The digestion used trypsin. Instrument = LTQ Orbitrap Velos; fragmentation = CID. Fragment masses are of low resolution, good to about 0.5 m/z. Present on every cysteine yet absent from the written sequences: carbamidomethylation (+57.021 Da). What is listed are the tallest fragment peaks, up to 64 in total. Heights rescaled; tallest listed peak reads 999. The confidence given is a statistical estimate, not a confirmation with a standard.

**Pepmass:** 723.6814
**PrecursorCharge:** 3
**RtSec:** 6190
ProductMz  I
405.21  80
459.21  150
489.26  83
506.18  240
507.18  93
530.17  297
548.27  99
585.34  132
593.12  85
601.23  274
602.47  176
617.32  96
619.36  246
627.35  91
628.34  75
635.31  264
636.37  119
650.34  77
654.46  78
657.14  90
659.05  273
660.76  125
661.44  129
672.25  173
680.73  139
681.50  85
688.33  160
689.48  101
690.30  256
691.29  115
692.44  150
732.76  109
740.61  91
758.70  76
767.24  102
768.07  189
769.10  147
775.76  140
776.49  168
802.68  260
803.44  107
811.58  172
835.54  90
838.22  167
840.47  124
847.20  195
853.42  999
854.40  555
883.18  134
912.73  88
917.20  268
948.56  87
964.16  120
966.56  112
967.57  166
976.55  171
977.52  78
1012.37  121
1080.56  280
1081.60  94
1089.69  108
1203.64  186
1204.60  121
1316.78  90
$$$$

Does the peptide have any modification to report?
No modification to report.

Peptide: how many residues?
Its length is 20 residues.

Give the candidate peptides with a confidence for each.
EAEFAAATNALNIFAETEEK - 99%

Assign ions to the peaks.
[(405.21, "y3 +EEK"), (506.18, "y4 +T"), (635.31, "y5 +E"), (853.42, "y7 +FA"), (966.56, "y8 +I"), (1080.56, "y9 +N"), (740.61, "y13^2+"), (811.58, "y15^2+ +AA"), (847.20, "y16^2+ +A"), (548.27, "b5"), (619.36, "b6 +A"), (690.30, "b7 +A"), (1203.64, "b12"), (1316.78, "b13 +I"), (659.05, "b13^2+"), (768.07, "b15^2+ +FA"), (883.18, "b17^2+ +ET"), (617.32, "y5-H2O"), (688.33, "y6-H2O"), (459.21, "b4-H2O"), (507.18, "y4 isotope"), (636.37, "y5 isotope"), (691.29, "b7 isotope"), (854.40, "y7 isotope"), (1081.60, "y9 isotope"), (1204.60, "b12 isotope")]

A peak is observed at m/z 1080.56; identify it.
mz=1080.56; ion=y9; description=the last 9 residues (NIFAETEEK), charge 1+

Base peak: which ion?
At m/z 853.42 the ion is y7, which denotes the last 7 residues (FAETEEK), charge 1+.

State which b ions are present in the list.
b5, b6, b7, b12, b13, b15 and b17.